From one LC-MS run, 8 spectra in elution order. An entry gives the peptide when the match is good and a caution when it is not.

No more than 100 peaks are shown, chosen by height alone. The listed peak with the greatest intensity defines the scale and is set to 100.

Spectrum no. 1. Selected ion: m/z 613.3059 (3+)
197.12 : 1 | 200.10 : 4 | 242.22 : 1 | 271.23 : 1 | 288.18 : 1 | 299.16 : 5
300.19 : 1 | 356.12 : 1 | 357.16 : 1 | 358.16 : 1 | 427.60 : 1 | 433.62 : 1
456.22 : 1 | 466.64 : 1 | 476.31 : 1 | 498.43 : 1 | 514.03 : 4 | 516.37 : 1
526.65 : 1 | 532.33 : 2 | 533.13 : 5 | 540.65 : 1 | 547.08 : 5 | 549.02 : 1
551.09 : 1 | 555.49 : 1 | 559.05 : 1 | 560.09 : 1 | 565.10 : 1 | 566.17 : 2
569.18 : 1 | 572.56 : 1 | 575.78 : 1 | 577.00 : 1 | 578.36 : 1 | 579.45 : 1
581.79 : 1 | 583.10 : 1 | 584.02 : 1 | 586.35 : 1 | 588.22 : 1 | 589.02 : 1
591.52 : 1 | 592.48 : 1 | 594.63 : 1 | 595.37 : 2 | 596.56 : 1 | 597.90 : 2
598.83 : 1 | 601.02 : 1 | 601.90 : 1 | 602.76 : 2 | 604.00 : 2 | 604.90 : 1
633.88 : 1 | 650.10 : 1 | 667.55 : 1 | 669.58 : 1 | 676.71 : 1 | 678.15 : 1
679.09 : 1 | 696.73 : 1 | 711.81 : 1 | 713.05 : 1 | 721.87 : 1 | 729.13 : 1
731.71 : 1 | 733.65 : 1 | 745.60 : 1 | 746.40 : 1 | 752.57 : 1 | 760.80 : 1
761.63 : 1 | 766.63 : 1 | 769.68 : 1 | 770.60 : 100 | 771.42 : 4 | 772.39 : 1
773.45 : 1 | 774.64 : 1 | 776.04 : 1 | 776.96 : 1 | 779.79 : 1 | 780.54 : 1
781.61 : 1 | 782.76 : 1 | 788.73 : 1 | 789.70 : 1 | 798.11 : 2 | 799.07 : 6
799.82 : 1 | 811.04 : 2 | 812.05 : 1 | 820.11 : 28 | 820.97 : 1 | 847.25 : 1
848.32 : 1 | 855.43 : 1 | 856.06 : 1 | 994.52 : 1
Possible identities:
1) [+57.0215]-AAVPSGASTGEHEAVELR [very low, 35%]
Fragment assignments: 770.60 y15++; 820.11 y16++; 547.08 y16+++; 299.16 b3; 200.10 b2; 514.03 y15+++

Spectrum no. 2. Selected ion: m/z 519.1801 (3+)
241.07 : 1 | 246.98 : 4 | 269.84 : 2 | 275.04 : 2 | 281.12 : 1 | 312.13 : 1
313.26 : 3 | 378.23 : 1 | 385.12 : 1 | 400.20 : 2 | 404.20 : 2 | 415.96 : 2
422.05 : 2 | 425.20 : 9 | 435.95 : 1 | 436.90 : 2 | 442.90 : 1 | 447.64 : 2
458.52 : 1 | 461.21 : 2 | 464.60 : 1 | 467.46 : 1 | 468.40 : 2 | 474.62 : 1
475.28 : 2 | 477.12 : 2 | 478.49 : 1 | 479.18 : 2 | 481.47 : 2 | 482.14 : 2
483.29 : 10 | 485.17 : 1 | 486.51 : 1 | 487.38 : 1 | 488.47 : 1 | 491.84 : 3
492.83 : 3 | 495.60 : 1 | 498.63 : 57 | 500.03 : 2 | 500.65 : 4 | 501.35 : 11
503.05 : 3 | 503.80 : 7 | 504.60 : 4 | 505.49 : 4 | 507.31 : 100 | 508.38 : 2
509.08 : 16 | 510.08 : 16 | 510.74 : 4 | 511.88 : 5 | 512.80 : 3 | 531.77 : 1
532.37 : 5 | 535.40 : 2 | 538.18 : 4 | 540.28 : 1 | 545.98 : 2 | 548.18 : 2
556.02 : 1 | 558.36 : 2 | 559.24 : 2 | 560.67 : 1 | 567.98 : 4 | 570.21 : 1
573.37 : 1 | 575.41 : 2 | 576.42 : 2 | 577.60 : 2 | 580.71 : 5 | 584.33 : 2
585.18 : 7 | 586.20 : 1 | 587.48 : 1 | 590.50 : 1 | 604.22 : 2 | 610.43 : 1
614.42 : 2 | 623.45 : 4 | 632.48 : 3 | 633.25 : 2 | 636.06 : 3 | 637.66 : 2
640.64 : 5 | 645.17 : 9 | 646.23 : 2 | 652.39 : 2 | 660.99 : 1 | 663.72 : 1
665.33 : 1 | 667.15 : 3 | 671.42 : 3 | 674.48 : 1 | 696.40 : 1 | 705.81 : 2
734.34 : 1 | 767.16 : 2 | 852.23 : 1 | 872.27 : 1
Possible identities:
1) EYEATLEEC[+57.0215]C[+57.0215]AK, carrying an iron(III) ion in place of three protons (+52.911 Da) at an undetermined site [low, 40%]
Fragment assignments: 425.20 y6++; 532.37 y8++; 538.18 y4; 667.15 y5; 422.05 b3

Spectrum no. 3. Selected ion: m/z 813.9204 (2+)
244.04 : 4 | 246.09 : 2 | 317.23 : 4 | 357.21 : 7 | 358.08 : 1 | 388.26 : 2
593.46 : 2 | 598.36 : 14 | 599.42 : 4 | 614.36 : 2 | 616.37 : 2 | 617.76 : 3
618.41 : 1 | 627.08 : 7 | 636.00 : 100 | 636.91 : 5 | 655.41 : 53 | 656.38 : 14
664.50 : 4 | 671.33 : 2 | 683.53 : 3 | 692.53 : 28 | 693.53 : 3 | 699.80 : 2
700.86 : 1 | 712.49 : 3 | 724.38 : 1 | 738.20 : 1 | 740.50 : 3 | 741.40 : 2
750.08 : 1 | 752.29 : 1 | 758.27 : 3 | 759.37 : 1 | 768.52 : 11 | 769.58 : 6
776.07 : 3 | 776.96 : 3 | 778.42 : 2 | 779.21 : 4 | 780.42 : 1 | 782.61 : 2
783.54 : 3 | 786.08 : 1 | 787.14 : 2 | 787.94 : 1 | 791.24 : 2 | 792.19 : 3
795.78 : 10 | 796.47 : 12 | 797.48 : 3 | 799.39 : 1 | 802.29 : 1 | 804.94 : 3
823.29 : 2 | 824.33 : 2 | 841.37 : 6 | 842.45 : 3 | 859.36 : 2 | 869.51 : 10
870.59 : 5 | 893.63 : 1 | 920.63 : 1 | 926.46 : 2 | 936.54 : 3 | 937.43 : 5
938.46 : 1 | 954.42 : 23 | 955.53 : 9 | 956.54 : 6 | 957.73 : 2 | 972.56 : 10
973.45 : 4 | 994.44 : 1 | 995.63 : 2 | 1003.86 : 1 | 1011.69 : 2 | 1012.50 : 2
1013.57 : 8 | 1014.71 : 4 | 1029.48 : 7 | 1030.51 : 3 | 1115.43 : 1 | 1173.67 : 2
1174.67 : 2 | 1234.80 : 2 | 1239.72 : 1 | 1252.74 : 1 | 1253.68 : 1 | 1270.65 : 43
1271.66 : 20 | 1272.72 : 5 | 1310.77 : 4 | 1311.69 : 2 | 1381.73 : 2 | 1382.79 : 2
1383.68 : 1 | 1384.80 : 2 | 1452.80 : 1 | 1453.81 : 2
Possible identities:
1) [+57.0215]-ADLPC[+57.0215]GSTIGPLAAAR [low, 60%]
2) AD[+57.0215]LPC[+57.0215]GSTIGPLAAAR [very low, 15%]
Localization is not certain.
Fragment assignments for the first candidate: 636.00 y13++; 655.41 y7; 1270.65 y13; 692.53 y14++; 954.42 b9-H2O; 1271.66 y13 M+1; 598.36 y6; 656.38 y7 M+1; 768.52 y8; 869.51 y9; 972.56 b9; 955.53 b9-H2O M+1; 1013.57 y11; 1029.48 b10; 357.21 b3; 769.58 y8 M+1; 841.37 b8-H2O; 870.59 y9 M+1; 1310.77 b13; 973.45 b9 M+1; 599.42 y6 M+1; 244.04 b2; 317.23 y3; 1014.71 y11 M+1; 1030.51 b10 M+1; 758.27 b7; 842.45 b8-H2O M+1; 804.94 p-H2O++; 1173.67 y12; 388.26 y4; 1381.73 b14; 1311.69 b13 M+1; 1174.67 y12 M+1; 358.08 b3 M+1; 759.37 b7 M+1

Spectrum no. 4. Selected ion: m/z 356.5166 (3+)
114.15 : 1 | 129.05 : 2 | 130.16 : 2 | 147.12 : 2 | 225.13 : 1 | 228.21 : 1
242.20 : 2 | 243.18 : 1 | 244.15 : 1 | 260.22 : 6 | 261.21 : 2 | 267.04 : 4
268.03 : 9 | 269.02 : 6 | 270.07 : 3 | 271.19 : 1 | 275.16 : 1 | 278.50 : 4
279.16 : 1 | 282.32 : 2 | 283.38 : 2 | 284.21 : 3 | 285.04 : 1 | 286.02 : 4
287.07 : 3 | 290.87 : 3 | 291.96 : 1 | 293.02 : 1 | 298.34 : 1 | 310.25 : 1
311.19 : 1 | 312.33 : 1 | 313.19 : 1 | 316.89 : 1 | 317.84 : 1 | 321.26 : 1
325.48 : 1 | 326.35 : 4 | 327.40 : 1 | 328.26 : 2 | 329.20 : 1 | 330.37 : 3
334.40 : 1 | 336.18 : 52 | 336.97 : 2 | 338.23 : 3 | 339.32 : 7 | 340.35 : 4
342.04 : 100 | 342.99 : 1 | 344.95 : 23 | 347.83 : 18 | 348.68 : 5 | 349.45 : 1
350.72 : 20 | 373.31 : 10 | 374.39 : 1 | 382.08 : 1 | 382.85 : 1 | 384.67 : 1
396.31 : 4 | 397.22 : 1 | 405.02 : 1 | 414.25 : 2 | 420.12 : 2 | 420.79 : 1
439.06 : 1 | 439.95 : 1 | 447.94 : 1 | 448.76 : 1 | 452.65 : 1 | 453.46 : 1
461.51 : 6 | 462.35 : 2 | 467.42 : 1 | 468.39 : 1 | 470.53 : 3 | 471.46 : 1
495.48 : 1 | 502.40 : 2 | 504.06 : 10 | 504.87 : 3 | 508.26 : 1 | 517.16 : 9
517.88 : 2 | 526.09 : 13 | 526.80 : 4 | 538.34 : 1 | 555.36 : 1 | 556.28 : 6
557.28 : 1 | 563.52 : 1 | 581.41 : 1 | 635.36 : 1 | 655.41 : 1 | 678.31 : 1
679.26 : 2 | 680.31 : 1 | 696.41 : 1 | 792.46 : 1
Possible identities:
1) QTALVELLK + an iron(III) ion in place of three protons (+52.911 Da) (site open) [high, 90%]
Source protein: Albumin (ALB, P02769)
Protein positions: 549-557
Protein's organism: Bos taurus
Fragment assignments: 350.72 p-H2O+++; 373.31 y3; 260.22 y2; 470.53 y8++; 284.21 b3-NH3; 147.12 y1; 242.20 y2-H2O; 414.25 b4; 374.39 y3 M+1

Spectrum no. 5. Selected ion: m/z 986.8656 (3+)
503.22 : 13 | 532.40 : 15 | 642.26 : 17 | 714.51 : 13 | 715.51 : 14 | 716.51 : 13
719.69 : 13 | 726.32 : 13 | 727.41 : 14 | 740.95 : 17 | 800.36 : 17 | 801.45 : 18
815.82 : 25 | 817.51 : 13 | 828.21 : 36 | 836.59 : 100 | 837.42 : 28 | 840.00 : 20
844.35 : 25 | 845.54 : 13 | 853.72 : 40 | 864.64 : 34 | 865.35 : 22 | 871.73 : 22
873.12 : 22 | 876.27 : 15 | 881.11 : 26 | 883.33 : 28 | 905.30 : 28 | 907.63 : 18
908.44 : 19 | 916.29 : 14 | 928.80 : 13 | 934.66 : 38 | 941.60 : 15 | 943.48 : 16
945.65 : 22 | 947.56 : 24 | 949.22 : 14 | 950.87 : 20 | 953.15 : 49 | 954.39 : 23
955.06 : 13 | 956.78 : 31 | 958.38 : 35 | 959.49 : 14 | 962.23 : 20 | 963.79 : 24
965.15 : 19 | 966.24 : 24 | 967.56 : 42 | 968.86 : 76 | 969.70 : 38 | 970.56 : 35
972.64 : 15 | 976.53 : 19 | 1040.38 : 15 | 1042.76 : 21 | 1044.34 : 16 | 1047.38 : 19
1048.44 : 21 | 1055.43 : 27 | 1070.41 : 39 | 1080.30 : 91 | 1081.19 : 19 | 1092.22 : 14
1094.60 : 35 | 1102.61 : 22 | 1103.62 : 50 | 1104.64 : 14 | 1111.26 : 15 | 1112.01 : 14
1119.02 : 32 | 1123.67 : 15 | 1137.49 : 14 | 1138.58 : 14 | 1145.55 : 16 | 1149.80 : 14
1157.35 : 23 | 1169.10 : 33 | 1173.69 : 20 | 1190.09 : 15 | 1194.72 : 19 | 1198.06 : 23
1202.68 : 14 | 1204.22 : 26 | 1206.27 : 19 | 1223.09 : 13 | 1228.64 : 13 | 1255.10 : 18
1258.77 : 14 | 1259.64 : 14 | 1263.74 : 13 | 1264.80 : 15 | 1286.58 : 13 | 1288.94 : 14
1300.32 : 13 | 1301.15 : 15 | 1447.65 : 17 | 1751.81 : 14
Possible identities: no reliable match

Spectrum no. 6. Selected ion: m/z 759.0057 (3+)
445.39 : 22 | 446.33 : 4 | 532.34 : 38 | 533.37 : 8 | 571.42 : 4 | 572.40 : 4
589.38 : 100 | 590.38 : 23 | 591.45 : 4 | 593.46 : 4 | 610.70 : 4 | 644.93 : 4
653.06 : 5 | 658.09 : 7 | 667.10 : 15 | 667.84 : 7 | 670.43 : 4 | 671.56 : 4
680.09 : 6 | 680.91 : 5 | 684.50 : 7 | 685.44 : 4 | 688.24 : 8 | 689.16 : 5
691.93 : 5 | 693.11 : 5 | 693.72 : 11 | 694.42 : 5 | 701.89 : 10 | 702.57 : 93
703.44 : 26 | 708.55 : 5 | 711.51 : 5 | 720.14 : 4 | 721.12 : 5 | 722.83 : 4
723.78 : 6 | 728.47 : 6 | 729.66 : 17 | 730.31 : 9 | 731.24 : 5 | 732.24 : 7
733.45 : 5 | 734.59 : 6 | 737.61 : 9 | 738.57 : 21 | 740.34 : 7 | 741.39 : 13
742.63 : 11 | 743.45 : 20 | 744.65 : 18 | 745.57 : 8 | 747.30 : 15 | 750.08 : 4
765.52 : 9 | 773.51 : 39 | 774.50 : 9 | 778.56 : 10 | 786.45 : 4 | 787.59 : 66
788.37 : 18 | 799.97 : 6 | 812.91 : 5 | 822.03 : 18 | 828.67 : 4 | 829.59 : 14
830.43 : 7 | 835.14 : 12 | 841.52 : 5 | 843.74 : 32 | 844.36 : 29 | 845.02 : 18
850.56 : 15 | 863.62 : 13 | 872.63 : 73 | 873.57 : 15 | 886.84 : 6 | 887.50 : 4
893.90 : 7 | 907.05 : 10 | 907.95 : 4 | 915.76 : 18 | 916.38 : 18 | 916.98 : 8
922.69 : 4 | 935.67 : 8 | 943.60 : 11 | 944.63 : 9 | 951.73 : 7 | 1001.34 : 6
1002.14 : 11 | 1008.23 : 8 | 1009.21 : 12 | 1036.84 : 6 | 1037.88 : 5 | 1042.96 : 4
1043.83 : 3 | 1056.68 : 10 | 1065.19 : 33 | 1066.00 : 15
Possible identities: unknown

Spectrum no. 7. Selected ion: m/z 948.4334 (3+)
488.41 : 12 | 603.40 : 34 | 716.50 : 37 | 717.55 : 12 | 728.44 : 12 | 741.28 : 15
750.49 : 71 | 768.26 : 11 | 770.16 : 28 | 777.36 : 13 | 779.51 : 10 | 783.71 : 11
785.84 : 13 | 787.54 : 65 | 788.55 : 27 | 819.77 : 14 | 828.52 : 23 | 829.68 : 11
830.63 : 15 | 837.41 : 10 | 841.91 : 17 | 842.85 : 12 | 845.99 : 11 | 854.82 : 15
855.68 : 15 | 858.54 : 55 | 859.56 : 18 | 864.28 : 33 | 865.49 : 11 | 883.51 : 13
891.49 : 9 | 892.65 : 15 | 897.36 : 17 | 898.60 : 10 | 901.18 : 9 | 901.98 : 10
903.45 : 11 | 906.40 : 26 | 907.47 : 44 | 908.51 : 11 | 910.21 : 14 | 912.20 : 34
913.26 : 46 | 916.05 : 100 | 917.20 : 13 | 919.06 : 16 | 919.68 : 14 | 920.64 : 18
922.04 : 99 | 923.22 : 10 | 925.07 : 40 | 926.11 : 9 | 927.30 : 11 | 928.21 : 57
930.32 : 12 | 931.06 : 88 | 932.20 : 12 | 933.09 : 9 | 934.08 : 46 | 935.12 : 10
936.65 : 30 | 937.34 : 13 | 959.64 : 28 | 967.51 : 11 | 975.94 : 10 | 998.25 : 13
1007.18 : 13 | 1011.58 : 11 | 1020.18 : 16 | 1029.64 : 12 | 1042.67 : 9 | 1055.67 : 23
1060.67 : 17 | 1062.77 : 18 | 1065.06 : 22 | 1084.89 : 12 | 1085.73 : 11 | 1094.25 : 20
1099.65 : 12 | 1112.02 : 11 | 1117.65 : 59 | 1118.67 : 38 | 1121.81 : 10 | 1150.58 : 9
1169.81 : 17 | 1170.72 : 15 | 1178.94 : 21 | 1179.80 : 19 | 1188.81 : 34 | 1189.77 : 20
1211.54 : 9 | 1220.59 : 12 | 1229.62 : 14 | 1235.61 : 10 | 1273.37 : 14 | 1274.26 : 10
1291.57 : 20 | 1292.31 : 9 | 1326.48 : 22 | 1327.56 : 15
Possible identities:
1) EGLSTGLGDEGGFAPDVAGTTAALDLISR with an iron(III) ion in place of three protons (+52.911 Da); the site is not settled [high, 90%]
Source protein: Enolase (eno, P9WNL1)
Protein positions: 195-223
Protein's organism: Mycobacterium tuberculosis
Fragment assignments: 750.49 y15++; 787.54 y7; 1117.65 y11; 858.54 y8; 934.08 b20-H2O++; 1118.67 y11 M+1; 716.50 y6; 1188.81 y12; 603.40 y5; 864.28 b18++; 959.64 y9; 788.55 y7 M+1; 828.52 b17++; 1189.77 y12 M+1; 1060.67 y10; 892.65 b19++; 1099.65 y11-H2O; 488.41 y4; 717.55 y6 M+1; 1042.67 y10-H2O

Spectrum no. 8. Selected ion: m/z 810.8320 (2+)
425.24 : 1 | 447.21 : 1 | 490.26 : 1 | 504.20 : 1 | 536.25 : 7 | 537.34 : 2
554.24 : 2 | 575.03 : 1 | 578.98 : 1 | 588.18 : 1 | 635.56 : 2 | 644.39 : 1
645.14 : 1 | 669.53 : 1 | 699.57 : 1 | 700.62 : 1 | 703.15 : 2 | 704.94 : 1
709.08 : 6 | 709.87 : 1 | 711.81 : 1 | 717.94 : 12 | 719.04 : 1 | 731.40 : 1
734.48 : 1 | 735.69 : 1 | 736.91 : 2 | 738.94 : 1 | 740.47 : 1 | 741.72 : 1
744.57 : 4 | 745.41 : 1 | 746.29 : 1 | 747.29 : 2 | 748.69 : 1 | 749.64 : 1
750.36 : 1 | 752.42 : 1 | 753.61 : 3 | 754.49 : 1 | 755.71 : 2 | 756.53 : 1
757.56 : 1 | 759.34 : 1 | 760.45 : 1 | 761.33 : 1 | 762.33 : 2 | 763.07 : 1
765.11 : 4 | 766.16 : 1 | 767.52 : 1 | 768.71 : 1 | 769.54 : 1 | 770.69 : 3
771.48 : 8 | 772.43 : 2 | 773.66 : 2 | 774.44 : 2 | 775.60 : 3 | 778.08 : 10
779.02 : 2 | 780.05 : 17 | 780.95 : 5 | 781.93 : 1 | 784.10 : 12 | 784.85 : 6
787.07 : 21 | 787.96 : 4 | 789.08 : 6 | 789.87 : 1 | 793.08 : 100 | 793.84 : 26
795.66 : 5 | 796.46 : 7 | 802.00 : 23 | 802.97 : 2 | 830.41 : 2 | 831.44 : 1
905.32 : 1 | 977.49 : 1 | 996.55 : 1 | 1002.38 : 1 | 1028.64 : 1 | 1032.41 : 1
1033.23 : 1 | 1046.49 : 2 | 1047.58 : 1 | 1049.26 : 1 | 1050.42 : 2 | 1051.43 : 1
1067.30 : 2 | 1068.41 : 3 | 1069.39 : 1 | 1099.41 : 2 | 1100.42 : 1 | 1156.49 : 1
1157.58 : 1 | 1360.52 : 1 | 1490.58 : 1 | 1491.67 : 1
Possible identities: none found

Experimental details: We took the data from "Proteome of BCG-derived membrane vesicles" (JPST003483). The sample originates from Mycobacterium tuberculosis variant bovis BCG. Sample details: strain: BCG; material: membrane vesicles; extract: SDS-PAGE in-gel tryptic digest. Cleavage enzyme: trypsin. What were the spectra measured on? LTQ Orbitrap Velos Pro. Expect fragment mass errors of up to 0.5 m/z.